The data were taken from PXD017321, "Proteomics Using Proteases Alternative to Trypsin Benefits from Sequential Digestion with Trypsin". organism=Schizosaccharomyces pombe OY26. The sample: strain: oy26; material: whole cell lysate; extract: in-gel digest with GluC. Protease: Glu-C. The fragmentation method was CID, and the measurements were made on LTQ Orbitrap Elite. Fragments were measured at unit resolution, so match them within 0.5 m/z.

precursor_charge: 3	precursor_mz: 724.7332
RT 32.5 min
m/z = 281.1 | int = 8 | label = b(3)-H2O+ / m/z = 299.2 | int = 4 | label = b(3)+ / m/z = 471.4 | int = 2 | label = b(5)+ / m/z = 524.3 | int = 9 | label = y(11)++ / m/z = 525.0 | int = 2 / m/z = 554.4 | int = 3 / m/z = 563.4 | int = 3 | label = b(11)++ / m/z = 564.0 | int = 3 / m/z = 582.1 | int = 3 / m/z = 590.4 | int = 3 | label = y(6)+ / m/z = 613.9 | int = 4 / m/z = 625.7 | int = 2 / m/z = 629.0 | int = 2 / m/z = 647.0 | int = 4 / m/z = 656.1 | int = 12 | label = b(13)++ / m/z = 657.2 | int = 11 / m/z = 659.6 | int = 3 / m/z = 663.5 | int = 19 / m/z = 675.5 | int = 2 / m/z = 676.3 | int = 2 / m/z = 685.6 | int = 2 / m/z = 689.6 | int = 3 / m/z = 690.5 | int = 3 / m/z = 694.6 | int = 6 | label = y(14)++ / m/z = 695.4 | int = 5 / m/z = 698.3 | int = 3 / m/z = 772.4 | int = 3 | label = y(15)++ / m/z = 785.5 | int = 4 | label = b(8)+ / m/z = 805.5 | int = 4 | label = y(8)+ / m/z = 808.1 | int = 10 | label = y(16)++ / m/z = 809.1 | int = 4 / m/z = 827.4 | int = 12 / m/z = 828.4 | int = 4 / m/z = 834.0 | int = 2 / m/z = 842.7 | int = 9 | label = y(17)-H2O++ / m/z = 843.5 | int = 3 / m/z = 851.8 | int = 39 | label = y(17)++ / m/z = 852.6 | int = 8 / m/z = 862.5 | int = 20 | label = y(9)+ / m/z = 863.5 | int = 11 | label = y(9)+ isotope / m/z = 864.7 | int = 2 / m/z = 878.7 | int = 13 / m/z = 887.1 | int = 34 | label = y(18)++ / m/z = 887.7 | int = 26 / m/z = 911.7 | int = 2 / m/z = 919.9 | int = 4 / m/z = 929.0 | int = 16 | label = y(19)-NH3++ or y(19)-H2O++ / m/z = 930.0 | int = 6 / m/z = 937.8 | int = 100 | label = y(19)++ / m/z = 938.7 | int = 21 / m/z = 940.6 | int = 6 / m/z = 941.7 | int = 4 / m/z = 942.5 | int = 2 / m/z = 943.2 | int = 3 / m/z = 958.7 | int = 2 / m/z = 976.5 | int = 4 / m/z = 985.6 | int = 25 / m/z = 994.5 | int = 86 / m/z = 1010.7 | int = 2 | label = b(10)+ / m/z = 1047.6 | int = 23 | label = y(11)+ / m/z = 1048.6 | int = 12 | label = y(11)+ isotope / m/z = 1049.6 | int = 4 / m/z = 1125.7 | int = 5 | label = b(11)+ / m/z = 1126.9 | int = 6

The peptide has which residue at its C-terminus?
Alanine, i.e. A.

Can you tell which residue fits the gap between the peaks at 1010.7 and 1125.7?
Observed difference: 115.0. Matching residue: aspartate (D). Residue mass: 115.0.

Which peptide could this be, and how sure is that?
#1 GKLTASARPKDGKGTNVRGSTA, probability 99%